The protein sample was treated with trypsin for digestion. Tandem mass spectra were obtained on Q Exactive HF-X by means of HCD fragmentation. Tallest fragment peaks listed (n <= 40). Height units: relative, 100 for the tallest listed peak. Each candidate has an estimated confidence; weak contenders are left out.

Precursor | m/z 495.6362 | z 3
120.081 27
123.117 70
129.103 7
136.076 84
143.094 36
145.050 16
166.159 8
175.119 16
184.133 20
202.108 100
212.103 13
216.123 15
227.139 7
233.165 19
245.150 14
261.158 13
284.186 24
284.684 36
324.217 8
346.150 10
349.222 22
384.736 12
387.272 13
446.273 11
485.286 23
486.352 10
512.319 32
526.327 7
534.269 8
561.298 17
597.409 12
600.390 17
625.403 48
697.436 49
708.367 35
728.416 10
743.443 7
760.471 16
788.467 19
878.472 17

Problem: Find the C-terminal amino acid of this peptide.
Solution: Residue: arginine (R).

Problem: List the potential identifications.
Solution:
* RLLELYPNVLVR 99%

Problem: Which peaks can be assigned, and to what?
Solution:
136.076,Imm-Y
175.119,y(1)+
349.222,y(6)++
387.272,y(3)+
512.319,b(4)+
597.409,a(5)+
625.403,b(5)+
697.436,y(6)+
760.471,a(6)+
788.467,b(6)+

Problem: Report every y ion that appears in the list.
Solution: y1, y3 and y6.

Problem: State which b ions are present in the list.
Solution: b4, b5 and b6.